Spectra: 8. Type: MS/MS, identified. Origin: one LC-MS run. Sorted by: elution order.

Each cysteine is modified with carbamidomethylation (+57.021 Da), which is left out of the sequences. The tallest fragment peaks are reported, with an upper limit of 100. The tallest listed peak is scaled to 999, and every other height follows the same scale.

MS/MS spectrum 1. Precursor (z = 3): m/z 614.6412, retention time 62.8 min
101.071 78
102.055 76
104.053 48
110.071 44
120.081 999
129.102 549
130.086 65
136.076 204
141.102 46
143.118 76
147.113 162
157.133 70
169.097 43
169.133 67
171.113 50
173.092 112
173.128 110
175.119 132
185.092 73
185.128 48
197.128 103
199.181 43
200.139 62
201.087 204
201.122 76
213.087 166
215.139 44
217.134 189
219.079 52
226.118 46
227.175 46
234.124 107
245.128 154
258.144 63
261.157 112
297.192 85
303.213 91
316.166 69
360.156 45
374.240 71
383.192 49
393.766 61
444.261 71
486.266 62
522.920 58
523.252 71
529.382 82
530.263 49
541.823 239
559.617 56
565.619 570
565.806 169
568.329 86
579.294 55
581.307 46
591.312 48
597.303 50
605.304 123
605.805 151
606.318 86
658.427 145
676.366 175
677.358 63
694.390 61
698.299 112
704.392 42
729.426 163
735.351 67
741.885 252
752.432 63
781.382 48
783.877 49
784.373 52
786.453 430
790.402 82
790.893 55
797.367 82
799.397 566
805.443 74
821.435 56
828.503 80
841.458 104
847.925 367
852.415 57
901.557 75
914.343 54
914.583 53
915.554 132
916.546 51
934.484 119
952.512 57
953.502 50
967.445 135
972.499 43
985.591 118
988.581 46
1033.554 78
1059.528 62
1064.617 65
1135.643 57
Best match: FPDMSEAYDKELIRK, very strong, 99%
Chemical formula: C82H128N20O26S | Matched intensity: 46% | Neutral mass: 1840.902 Da
Interpreted peaks:
imm. F 120.081
y14+++ 565.619
y13++ 799.397
y1-H2O+ 129.102
y14++ 847.925
y12++ 741.885
imm. Y 136.076
a2+ 217.134
y11++ 676.366
y1+ 147.113
b2+ 245.128
y5+ 658.427
y2+ 303.213
y9++ 568.329
y13-H2O++ 790.402
y4+ 529.382
imm. E 102.055
y7+ 901.557
y8+ 1064.617
y1-NH3+ 130.086
y3-NH3++ 200.139
y6++ 393.766
y9+ 1135.643
y13-NH3++ 790.893
imm. M 104.053
b3+ 360.156
Looks chimeric with: GLSMFIYDKR (2+, m/z 615.32): b2+ 171.113, y1+ 175.119, b3+ 258.144, y4+ 581.307, y5+ 694.390, y6+ 841.458, y7+ 972.499, y8+ 1059.528

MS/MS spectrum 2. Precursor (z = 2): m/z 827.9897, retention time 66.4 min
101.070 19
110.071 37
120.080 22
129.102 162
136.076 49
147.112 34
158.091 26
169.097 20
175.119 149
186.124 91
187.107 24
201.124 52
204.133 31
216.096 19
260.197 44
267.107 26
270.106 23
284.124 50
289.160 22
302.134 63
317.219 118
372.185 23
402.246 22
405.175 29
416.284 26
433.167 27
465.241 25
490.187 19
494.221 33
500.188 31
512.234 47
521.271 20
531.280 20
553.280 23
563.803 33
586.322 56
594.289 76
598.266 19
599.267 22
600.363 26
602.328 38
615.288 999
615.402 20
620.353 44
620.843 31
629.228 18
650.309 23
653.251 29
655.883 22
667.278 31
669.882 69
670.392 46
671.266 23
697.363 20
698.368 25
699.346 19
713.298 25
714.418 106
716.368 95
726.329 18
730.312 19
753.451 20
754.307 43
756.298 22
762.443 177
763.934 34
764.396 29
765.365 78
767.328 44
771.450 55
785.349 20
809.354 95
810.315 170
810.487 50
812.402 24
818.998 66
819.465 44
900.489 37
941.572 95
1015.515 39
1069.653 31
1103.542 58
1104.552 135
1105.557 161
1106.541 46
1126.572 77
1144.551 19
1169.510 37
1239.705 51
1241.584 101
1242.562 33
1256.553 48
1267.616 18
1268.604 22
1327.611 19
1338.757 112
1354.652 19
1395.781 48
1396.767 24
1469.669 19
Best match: KGGETLKPSIDLVGKI, very strong, 99%
Chemical formula: C74H131N19O23 | Matched intensity: 23% | From protein: Alkyl hydroperoxide reductase C (ahpC, A0A6N2WYC5) | Neutral mass: 1653.965 Da
Interpreted peaks:
b15++ 762.443
y3+ 317.219
b13+ 1338.757
b7+ 714.418
y9+ 941.572
b2+ 186.124
b13++ 669.882
parent-H2O++ 818.998
b6+ 586.322
b12+ 1239.705
b14+ 1395.781
y2+ 260.197
b12++ 620.353
parent-NH3++ 819.465
y15++ 763.934
b11++ 563.803
y10+ 1069.653
y4+ 416.284
b4+ 372.185
b15-H2O++ 753.451
b2-NH3+ 169.097

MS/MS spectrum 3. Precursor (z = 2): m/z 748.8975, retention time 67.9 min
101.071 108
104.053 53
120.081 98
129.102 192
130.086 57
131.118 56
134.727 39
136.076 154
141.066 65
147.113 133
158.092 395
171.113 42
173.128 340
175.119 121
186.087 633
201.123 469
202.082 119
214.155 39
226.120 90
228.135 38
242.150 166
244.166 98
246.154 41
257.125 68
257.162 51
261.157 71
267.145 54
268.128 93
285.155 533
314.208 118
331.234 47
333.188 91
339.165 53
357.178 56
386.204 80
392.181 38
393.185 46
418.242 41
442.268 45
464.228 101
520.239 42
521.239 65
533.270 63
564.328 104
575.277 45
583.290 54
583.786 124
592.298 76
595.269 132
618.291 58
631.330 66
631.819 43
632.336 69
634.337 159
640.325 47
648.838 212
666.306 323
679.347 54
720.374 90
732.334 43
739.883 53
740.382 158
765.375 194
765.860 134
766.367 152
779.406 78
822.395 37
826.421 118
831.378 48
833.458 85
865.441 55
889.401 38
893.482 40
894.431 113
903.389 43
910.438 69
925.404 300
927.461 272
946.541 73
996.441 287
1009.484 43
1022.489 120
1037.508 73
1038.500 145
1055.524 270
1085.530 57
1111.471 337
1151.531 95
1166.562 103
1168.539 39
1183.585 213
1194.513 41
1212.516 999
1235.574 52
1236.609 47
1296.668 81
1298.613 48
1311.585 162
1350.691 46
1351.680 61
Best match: SLLQQTFDRFNK, very strong, 99%
Chemical formula: C67H105N19O20 | Matched intensity: 32% | Neutral mass: 1495.780 Da
Interpreted peaks:
b2+ 201.123
a2+ 173.128
y7+ 927.461
y8+ 1055.524
y9+ 1183.585
y10++ 648.838
y1-H2O+ 129.102
parent-NH3++ 740.382
y8-NH3+ 1038.500
y1+ 147.113
y9-NH3++ 583.786
y6+ 826.421
b3+ 314.208
imm. Q 101.071
y4+ 564.328
y9-NH3+ 1166.562
imm. F 120.081
y10+ 1296.668
y9++ 592.298
y8-H2O+ 1037.508
y2+ 261.157
y7-NH3+ 910.438
y1-NH3+ 130.086
y5+ 679.347
y9-H2O++ 583.290
parent-H2O++ 739.883
y10-NH3++ 640.325
b11+ 1350.691
b4+ 442.268

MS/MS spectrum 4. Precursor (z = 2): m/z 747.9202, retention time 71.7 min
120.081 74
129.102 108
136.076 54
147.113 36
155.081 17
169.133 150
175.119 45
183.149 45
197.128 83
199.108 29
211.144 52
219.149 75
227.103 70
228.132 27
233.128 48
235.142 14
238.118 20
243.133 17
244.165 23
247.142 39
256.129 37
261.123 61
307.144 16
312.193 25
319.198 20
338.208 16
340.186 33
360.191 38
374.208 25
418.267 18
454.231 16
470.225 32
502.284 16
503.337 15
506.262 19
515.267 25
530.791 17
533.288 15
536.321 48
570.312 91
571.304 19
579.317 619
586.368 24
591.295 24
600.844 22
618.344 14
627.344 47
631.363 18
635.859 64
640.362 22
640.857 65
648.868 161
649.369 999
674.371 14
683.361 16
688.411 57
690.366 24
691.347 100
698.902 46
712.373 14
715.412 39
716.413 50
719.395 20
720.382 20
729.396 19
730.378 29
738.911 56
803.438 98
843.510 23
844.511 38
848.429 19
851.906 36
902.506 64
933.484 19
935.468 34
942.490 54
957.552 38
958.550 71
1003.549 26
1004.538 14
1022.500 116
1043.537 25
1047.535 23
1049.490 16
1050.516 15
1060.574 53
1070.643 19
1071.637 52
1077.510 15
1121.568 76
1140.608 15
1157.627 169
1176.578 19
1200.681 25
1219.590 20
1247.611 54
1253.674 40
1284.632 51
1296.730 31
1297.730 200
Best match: [Gln->pyro-Glu]-QILPGTVDNASLRK, very strong, 99%
Chemical formula: C65H111N19O21 | Matched intensity: 30% | Neutral mass: 1493.826 Da
Interpreted peaks:
y11++ 579.317
y11+ 1157.627
y1-H2O+ 129.102
y7+ 803.438
y11-H2O++ 570.312
a2+ 197.128
y8+ 902.506
y12++ 635.859
y6+ 688.411
parent-H2O++ 738.911
y10+ 1060.574
y12-NH3++ 627.344
y12-NH3+ 1253.674
PGT internal 256.129
y1+ 147.113
PGTVD internal 470.225
y9+ 1003.549
PGT-H2O internal 238.118
y10++ 530.791
b3+ 338.208
y9++ 502.284
y11-NH3+ 1140.608

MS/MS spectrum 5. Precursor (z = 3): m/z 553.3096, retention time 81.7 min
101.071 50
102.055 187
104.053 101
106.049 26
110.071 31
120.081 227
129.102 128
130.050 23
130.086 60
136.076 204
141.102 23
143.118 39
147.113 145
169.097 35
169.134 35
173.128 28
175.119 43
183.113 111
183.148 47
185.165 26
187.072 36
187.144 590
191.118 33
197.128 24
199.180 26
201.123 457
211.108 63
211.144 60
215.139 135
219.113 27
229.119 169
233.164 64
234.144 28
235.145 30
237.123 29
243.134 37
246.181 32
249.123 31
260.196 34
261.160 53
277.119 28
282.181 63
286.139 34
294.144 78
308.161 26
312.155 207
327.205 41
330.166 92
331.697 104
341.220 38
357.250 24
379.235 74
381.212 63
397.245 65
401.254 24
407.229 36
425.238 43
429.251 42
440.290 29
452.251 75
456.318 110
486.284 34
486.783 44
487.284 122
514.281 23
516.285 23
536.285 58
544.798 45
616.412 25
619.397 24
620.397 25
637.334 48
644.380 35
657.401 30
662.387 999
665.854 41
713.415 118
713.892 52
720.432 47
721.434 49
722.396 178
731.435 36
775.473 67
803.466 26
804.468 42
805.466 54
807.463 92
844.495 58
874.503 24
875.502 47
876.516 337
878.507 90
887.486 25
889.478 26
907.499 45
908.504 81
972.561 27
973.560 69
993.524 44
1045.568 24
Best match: TILGDLHTPVSTYLK, very strong, 99%
Chemical formula: C76H124N18O23 | Matched intensity: 23% | Neutral mass: 1656.907 Da
Interpreted peaks:
a2+ 187.144
imm. Y 136.076
y13++ 722.396
y1+ 147.113
b2+ 215.139
y1-H2O+ 129.102
y7+ 807.463
y8+ 908.504
y1-NH3+ 130.086
y12++ 665.854
LGD internal 286.139
y2+ 260.196
imm. H 110.071
y9+ 1045.568
b2-H2O+ 197.128
y9-H2O++ 514.281
Looks chimeric with: EVTIPLAFSK (2+, m/z 552.82): b2+ 229.119, y2+ 234.144, b3+ 330.166, y3+ 381.212, y4+ 452.251, y6+ 662.387, y7+ 775.473, y8+ 876.516

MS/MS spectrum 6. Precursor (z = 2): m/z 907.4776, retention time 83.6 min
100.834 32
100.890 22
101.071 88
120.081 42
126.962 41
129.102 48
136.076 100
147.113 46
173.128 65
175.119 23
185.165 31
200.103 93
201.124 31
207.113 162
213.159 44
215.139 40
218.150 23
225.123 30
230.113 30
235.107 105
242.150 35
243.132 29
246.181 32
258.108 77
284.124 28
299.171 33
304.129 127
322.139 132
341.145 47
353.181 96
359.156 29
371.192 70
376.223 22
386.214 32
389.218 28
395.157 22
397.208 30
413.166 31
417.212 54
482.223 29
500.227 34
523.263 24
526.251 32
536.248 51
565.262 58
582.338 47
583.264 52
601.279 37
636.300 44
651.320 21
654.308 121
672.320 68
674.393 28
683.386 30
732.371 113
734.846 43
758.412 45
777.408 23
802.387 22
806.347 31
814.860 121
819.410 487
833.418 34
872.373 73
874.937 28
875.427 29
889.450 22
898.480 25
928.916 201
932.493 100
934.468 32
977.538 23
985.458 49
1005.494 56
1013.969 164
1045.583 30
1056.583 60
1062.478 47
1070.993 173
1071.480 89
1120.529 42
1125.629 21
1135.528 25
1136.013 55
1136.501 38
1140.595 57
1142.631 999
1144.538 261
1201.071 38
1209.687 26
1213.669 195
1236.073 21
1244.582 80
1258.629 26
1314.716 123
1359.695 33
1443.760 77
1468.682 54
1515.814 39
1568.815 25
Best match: ELQETAPLLPAQFSNR, very strong, 99%
Chemical formula: C80H128N22O26 | Matched intensity: 41% | Neutral mass: 1812.941 Da
Interpreted peaks:
y10+ 1142.631
y7+ 819.410
y11+ 1213.669
y12+ 1314.716
b6-H2O+ 654.308
y8+ 932.493
b3-H2O+ 353.181
imm. Q 101.071
y13+ 1443.760
b3+ 371.192
b6+ 672.320
QET-H2O internal 341.145
imm. F 120.081
a2+ 215.139
b5+ 601.279
b2-H2O+ 225.123
y9+ 1045.583
QET internal 359.156
b2+ 243.132
b4-H2O+ 482.223
y4+ 523.263
b9-H2O+ 977.538
y1+ 175.119
y14-H2O++ 777.408
y7-NH3+ 802.387
y5+ 651.320
Looks chimeric with: AYSIFNGILDCPNHDATTPVCGTAK (3+, m/z 908.09): y1+ 147.113, y2+ 218.150, b2+ 235.107, b3+ 322.139, y5+ 536.248, y7+ 732.371, y8+ 833.418, y9+ 934.468, y11+ 1120.529, y14+ 1468.682

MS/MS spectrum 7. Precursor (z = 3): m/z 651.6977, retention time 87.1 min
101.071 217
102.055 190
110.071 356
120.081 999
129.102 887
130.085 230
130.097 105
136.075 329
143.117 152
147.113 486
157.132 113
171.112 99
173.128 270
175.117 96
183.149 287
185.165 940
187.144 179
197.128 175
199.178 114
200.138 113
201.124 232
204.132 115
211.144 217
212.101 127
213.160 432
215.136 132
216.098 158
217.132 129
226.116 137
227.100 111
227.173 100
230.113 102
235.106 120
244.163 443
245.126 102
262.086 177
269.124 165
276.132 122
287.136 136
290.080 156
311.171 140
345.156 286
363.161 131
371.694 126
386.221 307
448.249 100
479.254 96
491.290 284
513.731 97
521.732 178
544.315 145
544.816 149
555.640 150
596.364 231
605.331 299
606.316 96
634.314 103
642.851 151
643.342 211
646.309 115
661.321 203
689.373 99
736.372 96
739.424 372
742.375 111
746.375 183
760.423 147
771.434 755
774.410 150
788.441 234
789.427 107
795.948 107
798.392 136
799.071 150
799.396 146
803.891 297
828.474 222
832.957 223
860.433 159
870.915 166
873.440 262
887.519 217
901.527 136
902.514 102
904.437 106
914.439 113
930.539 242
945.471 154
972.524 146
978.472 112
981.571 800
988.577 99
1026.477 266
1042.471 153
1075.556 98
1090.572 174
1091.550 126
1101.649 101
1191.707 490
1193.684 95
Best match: AGFSIGGTAPLPLPEEIRK, strong, 90%
Chemical formula: C89H145N23O26 | Matched intensity: 36% | Neutral mass: 1952.071 Da
Interpreted peaks:
imm. F 120.081
y1-H2O+ 129.102
y8+ 981.571
y6+ 771.434
y10+ 1191.707
y1+ 147.113
y14++ 739.424
y6++ 386.221
b4-H2O+ 345.156
y8++ 491.290
y10++ 596.364
y1-NH3+ 130.085
a2+ 101.071
imm. E 102.055
GGT internal 216.098
b11+ 972.524
GGTA internal 287.136
b4+ 363.161
GTA-H2O internal 212.101
b3+ 276.132
y3-NH3++ 200.138
GTA internal 230.113

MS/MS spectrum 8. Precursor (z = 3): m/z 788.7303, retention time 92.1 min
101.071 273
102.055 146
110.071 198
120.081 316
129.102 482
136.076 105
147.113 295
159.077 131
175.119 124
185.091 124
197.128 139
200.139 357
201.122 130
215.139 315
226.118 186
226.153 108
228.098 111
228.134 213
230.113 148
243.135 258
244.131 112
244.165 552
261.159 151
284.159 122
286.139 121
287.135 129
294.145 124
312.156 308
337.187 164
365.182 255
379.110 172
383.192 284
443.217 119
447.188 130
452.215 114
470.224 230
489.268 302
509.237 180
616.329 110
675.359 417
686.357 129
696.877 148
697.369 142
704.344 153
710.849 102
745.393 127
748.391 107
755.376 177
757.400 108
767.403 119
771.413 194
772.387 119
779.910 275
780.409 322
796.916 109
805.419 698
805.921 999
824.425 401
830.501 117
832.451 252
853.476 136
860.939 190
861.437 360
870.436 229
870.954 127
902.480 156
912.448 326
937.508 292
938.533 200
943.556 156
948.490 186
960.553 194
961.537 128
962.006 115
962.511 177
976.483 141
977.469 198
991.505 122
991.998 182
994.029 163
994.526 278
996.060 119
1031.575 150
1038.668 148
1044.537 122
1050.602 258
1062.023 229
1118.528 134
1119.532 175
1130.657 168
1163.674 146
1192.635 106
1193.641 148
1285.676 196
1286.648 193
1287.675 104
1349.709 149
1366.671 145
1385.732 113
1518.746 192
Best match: [Gln->pyro-Glu]-QLSASGVEPQVDNLNTHSFLPK, strong, 90%
Chemical formula: C104H162N28O35 | Matched intensity: 36% | Neutral mass: 2363.169 Da
Interpreted peaks:
y14++ isotope 805.921
y14++ 805.419
y2+ 244.165
y1-H2O+ 129.102
y15-H2O++ isotope 861.437
imm. F 120.081
b3+ 312.156
y1+ 147.113
b4+ 383.192
imm. Q 101.071
b4-H2O+ 365.182
b5+ 470.224
y20-NH3++ 1062.023
imm. H 110.071
y15-H2O++ 860.939
SGV-H2O internal 226.118
y18++ isotope 991.998
b6-H2O+ 509.237
imm. E 102.055
a2+ 197.128
b3-H2O+ 294.145
y18++ 991.505
a3+ 284.159
GVE internal 286.139
b5-H2O+ 452.215
SGV internal 244.131
y2-H2O+ 226.153

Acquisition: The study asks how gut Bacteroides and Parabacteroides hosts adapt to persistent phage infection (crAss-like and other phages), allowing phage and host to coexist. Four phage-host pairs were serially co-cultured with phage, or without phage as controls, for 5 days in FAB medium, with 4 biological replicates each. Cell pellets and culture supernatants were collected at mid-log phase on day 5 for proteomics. Proteolysis was carried out with trypsin. Measured on Orbitrap Exploris 480 (HCD).